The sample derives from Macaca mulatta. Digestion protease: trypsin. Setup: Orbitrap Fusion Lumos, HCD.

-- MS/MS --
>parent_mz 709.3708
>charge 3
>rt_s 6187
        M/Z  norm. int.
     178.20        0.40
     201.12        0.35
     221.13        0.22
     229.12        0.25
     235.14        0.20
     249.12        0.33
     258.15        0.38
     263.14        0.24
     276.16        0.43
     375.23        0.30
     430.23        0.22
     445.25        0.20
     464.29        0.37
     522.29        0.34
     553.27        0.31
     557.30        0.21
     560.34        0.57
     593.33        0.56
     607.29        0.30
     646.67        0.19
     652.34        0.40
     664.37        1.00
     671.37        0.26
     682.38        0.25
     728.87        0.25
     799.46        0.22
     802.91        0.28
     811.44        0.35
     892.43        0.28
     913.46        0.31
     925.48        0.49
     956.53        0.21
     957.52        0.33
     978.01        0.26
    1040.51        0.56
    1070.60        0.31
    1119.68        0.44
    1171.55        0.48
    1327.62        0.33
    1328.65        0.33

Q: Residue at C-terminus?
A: Lysine, written K.

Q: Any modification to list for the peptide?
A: No modification to report.

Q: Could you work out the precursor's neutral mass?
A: 2125.091 Da, from (m/z − 1.00728) × 3.

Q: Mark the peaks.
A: 276.16 = y2 +EK | 375.23 = y3 +V | 522.29 = y4 +F | 593.33 = y5 +A | 664.37 = y6 +A | 811.44 = y7 +F | 925.48 = y8 +N | 1040.51 = y9 +D | 1171.55 = y10 +M | 913.46 = y16²⁺ | 430.23 = b4 | 671.37 = b6 +QL | 802.91 = b15²⁺ | 258.15 = y2-H2O | 201.12 = int(VE-CO) | 229.12 = int(VE)

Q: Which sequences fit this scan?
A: ATKEQLKGVMDNFAAFVEK
Probability correct: 0.99

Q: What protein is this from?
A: Albumin (ALB, Q28522), residues 555 to 573; it is shared, with other genes numbering 1.

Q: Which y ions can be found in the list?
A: y2, y3, y4, y5, y6, y7, y8, y9, y10 and y16.